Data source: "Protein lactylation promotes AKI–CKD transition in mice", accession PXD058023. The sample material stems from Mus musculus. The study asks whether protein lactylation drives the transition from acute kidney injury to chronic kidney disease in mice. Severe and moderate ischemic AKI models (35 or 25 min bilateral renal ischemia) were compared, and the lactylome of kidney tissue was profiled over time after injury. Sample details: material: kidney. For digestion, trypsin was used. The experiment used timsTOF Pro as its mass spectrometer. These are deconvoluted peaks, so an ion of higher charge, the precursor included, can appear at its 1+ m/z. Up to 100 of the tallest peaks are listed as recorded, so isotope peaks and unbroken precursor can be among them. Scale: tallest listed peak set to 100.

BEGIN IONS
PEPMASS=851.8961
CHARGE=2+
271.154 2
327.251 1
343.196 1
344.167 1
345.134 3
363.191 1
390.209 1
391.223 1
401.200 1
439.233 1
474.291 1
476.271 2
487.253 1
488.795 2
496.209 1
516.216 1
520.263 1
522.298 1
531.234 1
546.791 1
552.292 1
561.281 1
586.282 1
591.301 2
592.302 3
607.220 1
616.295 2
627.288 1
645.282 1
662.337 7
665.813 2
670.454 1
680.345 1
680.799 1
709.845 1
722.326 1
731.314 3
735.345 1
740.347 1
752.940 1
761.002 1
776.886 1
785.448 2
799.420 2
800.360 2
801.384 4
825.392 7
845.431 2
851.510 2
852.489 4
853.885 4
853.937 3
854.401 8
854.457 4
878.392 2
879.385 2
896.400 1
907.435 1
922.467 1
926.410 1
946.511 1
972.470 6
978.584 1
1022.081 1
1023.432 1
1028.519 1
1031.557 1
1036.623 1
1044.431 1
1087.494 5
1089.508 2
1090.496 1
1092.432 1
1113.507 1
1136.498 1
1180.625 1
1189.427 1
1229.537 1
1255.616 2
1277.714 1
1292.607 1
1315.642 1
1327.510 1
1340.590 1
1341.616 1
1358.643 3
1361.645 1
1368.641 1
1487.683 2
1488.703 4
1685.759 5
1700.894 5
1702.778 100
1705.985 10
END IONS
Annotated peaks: 363.191 -> y(3), 476.271 -> y(4), 591.301 -> y(5), 662.337 -> y(6), 825.392 -> y(7), 972.470 -> y(8), 1087.494 -> y(9), 1358.643 -> y(11), 1487.683 -> y(12), 345.134 -> b(3), 616.295 -> b(5), 731.314 -> b(6), 878.392 -> b(7), 1340.590 -> b(11), 1341.616 -> y(11)-17, 735.345 -> y(12)-18(2+), 1023.432 -> b(8)-18, 1702.778 -> precursor
ID: SQEGK[+86.0368]DFYADLESK
Conf.: good
Other possibilities: none
Theoretical neutral mass: 1701.7734 Da | Error: +2.5 ppm | Bonds covered: 9 of 13 | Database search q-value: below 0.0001 | From protein: Tyrosine-protein phosphatase non-receptor type 23 (Ptpn23, Q6PB44) | Protein positions: 674-687 | Order taken from the database: S1-Q2, G4-K5, E12-K14